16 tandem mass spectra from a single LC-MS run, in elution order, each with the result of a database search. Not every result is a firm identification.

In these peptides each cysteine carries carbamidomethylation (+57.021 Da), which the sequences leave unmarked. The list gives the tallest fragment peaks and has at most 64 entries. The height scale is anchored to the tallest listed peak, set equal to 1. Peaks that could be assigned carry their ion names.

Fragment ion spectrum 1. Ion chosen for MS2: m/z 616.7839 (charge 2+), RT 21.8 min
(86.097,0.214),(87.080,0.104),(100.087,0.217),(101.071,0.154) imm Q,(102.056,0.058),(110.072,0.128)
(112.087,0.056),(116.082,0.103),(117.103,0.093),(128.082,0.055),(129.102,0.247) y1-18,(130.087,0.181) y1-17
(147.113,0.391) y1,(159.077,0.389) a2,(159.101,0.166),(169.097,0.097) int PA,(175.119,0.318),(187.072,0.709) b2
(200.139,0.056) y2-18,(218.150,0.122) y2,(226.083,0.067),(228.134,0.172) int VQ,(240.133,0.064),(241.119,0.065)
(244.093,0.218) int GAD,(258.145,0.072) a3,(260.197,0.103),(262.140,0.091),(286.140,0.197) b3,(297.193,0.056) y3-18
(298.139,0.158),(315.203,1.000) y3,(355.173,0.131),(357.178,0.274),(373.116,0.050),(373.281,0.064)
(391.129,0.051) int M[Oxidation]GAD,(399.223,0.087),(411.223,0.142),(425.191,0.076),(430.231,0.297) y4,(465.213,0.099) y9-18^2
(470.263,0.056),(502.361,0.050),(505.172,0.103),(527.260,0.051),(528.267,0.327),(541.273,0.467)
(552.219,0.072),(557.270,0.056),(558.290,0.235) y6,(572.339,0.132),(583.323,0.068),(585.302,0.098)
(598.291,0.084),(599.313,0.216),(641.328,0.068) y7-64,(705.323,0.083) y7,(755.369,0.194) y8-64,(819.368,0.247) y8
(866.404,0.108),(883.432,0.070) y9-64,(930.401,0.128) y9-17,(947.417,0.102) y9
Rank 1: DAVQNM[Oxidation]GADPAK, probability 0.99
Theoretical neutral mass: 1231.5503 Da
Precursor mass error: +2.4 ppm
Residues the ladder does not order: D1-A2, G7-A8

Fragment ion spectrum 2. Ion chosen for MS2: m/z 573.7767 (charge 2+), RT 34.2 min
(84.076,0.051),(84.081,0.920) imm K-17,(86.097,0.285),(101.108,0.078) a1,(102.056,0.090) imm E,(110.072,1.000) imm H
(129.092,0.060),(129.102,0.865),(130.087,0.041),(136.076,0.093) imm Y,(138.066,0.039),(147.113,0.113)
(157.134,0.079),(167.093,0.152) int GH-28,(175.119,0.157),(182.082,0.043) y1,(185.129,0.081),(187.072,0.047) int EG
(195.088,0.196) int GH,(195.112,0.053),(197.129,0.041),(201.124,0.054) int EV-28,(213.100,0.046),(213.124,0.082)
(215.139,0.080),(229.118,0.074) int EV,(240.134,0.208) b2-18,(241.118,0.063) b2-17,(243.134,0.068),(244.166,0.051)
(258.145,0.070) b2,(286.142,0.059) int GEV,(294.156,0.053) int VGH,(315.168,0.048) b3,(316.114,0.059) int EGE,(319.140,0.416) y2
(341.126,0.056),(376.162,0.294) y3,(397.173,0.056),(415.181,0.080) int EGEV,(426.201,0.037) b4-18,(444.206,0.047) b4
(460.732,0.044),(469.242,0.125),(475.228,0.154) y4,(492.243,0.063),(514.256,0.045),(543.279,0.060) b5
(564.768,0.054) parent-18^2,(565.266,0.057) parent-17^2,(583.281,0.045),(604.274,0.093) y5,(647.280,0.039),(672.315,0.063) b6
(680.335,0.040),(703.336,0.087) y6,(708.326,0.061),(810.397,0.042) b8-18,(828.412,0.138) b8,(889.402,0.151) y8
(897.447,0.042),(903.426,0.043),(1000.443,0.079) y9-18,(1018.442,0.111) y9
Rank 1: KEGEVEVGHY, probability 0.99
Theoretical neutral mass: 1145.5353 Da
Precursor mass error: +3.1 ppm
Residues the ladder does not order: none

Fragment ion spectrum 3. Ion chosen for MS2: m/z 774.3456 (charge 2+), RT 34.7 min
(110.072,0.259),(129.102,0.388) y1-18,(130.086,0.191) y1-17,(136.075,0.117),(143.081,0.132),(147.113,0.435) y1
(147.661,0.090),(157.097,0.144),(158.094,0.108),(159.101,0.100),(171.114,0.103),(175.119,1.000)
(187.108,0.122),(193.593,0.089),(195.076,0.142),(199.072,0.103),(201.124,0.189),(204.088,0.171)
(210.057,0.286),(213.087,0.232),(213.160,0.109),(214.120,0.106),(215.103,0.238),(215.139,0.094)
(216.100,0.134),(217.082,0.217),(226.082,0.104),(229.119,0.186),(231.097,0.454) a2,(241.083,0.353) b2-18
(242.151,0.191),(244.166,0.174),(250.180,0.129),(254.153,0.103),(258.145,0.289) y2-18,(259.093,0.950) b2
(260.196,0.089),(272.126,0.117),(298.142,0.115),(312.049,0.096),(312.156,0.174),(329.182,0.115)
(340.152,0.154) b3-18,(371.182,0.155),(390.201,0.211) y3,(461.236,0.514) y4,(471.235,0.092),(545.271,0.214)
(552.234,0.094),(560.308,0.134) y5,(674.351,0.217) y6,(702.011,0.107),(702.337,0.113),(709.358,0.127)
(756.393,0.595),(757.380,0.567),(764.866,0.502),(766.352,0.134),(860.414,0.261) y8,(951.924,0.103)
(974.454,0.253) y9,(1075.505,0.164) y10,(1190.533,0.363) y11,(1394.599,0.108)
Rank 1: EEVDTNGENVANEK, probability 0.99
Theoretical neutral mass: 1546.6747 Da
Precursor mass error: +1.3 ppm
Residues the ladder does not order: G7-E8, N12-E13

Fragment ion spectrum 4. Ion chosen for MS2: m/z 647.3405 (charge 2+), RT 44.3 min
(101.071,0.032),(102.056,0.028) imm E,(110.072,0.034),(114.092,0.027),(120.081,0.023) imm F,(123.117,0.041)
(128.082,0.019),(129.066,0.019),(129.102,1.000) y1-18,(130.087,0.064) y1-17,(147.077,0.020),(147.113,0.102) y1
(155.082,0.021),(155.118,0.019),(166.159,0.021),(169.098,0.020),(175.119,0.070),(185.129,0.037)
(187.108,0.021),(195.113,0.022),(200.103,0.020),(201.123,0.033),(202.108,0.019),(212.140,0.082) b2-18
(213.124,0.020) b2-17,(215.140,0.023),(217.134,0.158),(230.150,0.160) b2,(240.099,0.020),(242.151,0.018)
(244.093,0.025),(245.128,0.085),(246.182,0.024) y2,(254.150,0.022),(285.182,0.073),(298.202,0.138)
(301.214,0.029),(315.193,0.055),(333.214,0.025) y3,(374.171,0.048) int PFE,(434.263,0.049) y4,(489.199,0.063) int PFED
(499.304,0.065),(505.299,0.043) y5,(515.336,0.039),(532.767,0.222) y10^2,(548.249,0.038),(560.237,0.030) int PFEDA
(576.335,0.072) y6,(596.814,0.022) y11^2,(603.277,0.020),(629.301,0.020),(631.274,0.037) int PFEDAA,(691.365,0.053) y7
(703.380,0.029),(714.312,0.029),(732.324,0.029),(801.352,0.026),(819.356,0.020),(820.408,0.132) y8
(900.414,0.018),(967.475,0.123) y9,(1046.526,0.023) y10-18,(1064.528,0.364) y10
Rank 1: TKPFEDAATSVK, probability 0.99
Theoretical neutral mass: 1292.6612 Da
Precursor mass error: +4.0 ppm
Residues the ladder does not order: none

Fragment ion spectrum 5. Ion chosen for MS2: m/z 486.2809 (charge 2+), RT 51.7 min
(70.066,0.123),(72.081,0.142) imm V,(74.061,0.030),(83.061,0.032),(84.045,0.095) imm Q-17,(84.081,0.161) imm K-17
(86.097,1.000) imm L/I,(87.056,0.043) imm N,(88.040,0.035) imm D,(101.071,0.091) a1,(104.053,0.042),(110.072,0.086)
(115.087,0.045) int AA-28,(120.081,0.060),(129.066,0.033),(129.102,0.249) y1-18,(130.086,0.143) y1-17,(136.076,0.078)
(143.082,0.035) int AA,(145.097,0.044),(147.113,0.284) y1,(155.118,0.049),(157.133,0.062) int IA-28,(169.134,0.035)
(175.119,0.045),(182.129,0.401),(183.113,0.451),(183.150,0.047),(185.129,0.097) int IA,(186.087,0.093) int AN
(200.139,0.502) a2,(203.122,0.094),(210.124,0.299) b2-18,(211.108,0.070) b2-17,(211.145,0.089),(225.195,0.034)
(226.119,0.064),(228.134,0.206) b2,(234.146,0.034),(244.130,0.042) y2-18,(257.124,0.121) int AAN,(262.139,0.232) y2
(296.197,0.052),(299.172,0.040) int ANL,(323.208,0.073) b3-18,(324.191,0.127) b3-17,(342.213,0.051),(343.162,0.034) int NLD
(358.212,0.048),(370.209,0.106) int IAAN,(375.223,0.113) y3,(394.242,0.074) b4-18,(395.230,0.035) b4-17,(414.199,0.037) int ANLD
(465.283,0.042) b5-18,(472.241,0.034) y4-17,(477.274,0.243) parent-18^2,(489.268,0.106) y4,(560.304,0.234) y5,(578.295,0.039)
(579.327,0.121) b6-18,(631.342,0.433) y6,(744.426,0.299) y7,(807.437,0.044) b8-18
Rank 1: QVIAANLDK, probability 0.99
Theoretical neutral mass: 970.5447 Da
Precursor mass error: +2.6 ppm
Residues the ladder does not order: Q1-V2

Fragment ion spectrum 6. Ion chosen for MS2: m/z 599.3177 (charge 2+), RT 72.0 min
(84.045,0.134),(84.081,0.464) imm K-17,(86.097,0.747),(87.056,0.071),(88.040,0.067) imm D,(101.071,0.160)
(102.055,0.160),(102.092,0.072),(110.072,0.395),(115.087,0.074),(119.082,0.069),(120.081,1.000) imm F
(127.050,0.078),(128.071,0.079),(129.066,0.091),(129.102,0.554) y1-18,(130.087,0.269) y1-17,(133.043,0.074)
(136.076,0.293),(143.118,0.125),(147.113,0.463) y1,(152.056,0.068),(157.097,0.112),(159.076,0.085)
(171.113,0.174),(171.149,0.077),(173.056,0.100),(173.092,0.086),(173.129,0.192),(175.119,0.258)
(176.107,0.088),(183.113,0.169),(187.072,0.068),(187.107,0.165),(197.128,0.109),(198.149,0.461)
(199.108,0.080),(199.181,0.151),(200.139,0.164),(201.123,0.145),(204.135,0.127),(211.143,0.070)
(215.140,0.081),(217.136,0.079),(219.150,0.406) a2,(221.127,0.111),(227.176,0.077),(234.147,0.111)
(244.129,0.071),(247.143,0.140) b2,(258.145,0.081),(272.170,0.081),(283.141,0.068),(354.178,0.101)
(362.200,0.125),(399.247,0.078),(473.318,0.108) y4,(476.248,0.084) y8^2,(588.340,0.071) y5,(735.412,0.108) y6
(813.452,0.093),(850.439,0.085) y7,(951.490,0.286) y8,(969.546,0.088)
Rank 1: VFTDFDAVRK, probability 0.99
Theoretical neutral mass: 1196.6190 Da
Precursor mass error: +1.6 ppm
Residues the ladder does not order: V1-F2, A7-R9

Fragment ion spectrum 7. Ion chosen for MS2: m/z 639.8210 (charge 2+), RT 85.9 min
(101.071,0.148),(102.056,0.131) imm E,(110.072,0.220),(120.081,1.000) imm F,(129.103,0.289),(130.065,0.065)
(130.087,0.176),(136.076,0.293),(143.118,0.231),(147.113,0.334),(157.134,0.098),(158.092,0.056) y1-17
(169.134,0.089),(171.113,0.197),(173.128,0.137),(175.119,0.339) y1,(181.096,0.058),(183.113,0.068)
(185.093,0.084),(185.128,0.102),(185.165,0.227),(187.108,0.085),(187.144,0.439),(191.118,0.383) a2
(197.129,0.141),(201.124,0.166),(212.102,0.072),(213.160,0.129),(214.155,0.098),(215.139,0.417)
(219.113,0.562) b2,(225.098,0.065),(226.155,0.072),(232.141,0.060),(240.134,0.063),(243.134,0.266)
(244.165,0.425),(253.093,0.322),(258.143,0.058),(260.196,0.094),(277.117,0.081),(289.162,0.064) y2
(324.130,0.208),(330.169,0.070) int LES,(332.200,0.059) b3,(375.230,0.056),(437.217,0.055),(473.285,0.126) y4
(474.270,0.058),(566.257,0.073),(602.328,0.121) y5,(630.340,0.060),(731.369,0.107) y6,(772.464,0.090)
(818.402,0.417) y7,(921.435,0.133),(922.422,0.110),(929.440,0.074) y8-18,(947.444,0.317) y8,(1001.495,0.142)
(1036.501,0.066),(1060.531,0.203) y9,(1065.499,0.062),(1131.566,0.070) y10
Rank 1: FALESEEALNR, probability 0.99
Theoretical neutral mass: 1277.6252 Da
Precursor mass error: +1.8 ppm
Residues the ladder does not order: A8-L9

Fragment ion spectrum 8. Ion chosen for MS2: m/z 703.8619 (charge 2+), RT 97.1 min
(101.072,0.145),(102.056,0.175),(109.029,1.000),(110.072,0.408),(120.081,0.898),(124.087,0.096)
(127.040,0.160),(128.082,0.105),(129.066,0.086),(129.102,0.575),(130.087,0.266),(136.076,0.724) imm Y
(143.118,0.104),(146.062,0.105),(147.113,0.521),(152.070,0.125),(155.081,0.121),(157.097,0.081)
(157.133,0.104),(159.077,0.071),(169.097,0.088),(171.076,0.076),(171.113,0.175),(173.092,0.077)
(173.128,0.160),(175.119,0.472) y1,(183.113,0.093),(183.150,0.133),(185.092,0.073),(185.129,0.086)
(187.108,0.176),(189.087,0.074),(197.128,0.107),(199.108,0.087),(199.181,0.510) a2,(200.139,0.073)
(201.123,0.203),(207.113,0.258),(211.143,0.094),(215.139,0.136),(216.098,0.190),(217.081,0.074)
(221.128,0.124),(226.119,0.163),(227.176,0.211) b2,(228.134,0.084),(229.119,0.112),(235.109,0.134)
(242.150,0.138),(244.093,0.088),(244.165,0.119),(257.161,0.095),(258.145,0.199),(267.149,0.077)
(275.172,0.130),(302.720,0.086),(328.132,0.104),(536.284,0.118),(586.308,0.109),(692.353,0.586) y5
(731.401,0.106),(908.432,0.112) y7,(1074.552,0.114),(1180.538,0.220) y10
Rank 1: ILGNTTDPAWYR, probability 0.90
Theoretical neutral mass: 1405.6990 Da
Precursor mass error: +7.3 ppm
Residues the ladder does not order: G3-T5, T6-D7, P8-Y11

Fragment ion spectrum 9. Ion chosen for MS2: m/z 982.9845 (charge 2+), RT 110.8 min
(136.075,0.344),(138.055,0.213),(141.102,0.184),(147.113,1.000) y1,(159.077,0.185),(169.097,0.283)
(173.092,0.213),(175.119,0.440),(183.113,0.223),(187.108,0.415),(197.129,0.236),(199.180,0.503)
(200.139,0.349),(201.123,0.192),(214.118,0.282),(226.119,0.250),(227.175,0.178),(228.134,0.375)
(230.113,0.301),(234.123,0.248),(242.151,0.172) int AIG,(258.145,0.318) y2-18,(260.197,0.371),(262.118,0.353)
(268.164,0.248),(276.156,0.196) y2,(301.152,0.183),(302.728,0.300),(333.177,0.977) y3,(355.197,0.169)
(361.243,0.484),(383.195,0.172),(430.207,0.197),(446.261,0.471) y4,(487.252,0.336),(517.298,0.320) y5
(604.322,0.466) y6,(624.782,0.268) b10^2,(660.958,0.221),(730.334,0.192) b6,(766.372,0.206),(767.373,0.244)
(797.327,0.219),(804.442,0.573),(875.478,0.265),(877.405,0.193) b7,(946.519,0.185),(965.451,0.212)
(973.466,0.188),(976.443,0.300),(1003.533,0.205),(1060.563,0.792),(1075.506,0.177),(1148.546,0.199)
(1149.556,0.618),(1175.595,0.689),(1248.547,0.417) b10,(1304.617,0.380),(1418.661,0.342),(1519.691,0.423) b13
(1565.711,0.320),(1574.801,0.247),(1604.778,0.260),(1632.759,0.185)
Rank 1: TEDRDLFNQEISAIGEK, probability 0.99
Theoretical neutral mass: 1963.9487 Da
Precursor mass error: +2.9 ppm
Residues the ladder does not order: T1-L6, N8-E10

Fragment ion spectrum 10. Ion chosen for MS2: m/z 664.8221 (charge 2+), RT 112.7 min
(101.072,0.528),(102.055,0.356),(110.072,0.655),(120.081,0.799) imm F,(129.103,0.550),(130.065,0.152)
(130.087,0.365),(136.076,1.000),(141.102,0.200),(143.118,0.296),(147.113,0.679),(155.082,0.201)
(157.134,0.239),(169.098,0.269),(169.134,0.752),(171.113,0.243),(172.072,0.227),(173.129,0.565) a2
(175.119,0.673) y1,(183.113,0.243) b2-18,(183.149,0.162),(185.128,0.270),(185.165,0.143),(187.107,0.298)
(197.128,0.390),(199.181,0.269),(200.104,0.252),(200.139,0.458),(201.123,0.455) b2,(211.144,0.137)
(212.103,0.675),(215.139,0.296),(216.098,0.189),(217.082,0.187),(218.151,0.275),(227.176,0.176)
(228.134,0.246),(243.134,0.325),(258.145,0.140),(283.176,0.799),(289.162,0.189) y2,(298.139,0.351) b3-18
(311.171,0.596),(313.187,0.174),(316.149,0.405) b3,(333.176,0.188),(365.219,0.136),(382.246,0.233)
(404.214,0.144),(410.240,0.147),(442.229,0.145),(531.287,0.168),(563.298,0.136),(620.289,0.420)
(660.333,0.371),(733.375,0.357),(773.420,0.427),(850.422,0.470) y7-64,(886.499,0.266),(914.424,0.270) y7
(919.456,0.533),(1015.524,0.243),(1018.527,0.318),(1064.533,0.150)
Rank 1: LSDVSMM[Oxidation]IFNR, probability 0.60; else LSDVSM[Oxidation]MIFNR, probability 0.40
Another precursor seems to contribute: IAQELIEELNR [z=2] - b2 185.128, b3 313.187, b4 442.229, y4 531.287, y5 660.333, y6 773.420, y7 886.499

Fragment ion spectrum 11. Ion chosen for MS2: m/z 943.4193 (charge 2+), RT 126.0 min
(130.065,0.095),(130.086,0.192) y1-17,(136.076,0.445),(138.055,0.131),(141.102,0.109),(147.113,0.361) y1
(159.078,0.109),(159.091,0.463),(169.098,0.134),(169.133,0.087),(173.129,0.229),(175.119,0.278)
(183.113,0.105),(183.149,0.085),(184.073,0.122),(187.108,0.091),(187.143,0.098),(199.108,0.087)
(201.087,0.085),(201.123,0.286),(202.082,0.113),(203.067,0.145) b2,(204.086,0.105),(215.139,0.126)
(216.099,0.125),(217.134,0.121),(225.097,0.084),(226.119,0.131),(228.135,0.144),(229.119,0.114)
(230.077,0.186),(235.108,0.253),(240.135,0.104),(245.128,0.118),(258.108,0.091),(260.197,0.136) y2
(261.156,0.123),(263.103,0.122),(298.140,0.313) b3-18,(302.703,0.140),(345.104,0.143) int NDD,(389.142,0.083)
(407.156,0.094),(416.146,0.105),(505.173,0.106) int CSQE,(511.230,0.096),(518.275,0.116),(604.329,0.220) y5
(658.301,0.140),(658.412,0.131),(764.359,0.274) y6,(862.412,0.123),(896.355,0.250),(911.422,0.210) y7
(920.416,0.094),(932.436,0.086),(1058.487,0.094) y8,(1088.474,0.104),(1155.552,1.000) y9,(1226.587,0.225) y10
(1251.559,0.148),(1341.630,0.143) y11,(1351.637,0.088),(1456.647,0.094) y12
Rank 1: DSLNDDAPFFCSQEIK, probability 0.99
Theoretical neutral mass: 1884.8200 Da
Precursor mass error: +2.1 ppm
Residues the ladder does not order: D1-S2, L3-N4, S12-E14

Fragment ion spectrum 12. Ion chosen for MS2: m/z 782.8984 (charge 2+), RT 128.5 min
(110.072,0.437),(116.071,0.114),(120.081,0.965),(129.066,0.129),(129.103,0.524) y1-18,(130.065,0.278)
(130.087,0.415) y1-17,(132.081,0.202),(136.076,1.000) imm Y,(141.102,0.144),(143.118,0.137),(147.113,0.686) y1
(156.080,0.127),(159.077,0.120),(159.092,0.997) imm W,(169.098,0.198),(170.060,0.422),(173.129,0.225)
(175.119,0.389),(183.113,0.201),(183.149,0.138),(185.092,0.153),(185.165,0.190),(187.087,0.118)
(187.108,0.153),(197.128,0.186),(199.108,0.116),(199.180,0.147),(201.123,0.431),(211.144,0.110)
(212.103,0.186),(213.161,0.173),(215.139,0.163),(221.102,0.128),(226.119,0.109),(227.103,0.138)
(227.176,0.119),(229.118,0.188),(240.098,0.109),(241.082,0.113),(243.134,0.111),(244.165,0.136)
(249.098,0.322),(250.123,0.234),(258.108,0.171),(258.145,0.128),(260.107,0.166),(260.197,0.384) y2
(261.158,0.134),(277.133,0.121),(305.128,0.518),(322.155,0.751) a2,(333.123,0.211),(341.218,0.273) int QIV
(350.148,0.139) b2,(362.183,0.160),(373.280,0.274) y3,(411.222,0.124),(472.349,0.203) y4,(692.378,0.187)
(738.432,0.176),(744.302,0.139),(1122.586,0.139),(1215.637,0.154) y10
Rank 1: WYEDEEQIVILK, probability 0.90
Theoretical neutral mass: 1563.7821 Da
Precursor mass error: +0.1 ppm
Residues the ladder does not order: W1-Y2, E3-I8

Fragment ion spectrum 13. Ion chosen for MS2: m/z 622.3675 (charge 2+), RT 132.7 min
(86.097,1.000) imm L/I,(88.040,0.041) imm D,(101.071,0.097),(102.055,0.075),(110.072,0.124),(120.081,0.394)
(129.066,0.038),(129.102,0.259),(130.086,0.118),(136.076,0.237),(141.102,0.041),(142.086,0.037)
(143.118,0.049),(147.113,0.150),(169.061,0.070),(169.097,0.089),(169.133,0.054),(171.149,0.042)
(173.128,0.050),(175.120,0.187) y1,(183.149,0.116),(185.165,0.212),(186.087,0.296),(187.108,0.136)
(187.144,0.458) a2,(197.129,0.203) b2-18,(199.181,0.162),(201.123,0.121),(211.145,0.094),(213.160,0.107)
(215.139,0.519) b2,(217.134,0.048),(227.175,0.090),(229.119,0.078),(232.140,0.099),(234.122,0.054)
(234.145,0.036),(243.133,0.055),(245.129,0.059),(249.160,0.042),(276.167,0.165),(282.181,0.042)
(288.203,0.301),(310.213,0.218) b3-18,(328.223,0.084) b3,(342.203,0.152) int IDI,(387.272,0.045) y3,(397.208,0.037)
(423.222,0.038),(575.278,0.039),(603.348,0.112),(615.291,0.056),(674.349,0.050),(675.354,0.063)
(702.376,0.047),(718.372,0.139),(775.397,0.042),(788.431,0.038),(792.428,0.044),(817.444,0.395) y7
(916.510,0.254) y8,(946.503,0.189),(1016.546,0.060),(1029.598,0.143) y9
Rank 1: TLIVSDIDIVR, probability 0.99
Theoretical neutral mass: 1242.7184 Da
Precursor mass error: +1.7 ppm
Residues the ladder does not order: T1-L2, S5-D8, I9-V10

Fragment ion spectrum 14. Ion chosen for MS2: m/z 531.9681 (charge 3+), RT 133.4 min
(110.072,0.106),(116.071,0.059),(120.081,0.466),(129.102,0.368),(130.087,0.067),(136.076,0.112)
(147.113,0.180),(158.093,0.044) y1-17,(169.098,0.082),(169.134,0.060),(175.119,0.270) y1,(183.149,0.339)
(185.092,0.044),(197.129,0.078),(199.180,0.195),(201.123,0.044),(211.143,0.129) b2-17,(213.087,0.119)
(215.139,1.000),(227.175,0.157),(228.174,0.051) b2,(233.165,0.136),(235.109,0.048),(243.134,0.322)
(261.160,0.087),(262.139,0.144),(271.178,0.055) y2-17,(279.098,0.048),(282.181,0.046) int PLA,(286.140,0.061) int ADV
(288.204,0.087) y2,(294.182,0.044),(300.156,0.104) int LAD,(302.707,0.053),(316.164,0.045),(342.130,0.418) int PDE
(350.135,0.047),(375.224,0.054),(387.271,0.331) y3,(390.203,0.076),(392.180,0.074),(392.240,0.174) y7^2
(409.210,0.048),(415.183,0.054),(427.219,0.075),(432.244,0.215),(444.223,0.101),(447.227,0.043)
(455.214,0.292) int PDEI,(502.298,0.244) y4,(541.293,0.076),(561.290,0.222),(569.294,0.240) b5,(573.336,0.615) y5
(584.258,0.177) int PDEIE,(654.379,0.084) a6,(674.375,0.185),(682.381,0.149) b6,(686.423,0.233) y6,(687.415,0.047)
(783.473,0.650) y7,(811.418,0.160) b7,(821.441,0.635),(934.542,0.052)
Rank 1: KVPDEIEPLADVLR, probability 0.99
Theoretical neutral mass: 1592.8774 Da
Precursor mass error: +3.2 ppm
Residues the ladder does not order: K1-V2, P3-E5

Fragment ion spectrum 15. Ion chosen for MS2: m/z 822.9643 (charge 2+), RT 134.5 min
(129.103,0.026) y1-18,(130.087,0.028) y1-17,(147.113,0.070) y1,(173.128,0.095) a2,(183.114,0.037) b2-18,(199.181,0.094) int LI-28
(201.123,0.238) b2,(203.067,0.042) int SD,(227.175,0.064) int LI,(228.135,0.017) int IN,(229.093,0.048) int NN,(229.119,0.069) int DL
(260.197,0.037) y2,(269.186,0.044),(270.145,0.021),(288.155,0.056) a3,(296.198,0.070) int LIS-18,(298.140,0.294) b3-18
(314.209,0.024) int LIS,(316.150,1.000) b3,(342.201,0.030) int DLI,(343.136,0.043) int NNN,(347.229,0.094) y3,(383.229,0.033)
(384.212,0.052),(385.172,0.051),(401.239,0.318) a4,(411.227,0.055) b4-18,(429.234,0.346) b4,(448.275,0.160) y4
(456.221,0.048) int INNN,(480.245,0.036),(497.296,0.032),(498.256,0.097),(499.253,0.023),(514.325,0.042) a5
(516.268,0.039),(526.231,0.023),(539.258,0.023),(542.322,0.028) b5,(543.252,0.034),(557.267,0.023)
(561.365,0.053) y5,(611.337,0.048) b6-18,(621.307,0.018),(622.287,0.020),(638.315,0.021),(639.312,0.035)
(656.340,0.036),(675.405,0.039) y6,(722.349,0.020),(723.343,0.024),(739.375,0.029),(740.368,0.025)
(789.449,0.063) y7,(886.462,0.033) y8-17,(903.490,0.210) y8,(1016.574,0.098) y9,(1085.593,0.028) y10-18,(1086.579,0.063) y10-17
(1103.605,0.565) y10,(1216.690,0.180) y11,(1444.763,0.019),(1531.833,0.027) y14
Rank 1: ISDLISINNNLTSIK, probability 0.99
Theoretical neutral mass: 1643.9094 Da
Precursor mass error: +2.8 ppm
Residues the ladder does not order: none

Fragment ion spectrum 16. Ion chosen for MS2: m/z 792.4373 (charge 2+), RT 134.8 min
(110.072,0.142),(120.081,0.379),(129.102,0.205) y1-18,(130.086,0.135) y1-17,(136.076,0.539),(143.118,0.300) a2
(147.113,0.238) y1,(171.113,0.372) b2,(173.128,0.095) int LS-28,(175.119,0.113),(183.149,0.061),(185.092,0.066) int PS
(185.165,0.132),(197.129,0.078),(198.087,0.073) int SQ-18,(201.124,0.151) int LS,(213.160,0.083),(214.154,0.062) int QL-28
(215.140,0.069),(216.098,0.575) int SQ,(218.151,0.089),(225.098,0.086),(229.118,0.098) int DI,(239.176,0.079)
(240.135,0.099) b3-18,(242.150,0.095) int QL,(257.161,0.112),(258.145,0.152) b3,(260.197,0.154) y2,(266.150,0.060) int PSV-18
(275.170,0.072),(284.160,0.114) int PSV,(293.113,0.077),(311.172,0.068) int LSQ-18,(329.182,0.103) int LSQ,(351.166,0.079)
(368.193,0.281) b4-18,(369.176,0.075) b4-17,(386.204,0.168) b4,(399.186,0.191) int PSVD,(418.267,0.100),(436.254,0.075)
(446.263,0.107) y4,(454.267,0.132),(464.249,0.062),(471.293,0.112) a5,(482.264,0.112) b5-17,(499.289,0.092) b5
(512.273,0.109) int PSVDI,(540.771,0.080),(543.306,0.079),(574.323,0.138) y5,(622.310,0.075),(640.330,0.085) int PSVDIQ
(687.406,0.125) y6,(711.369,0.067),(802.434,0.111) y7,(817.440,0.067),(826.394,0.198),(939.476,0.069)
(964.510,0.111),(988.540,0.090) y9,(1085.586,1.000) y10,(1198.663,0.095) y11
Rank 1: GLSQLPSVDIQADLK, probability 0.99
Theoretical neutral mass: 1582.8566 Da
Precursor mass error: +2.2 ppm
Residues the ladder does not order: G1-L2, S7-V8, A12-D13

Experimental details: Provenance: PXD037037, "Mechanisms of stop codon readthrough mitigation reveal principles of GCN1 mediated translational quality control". Organisms in this study: Caenorhabditis elegans and Homo sapiens. The sample was digested using trypsin. The mass spectrometer used was Q Exactive HF, with HCD as the fragmentation method.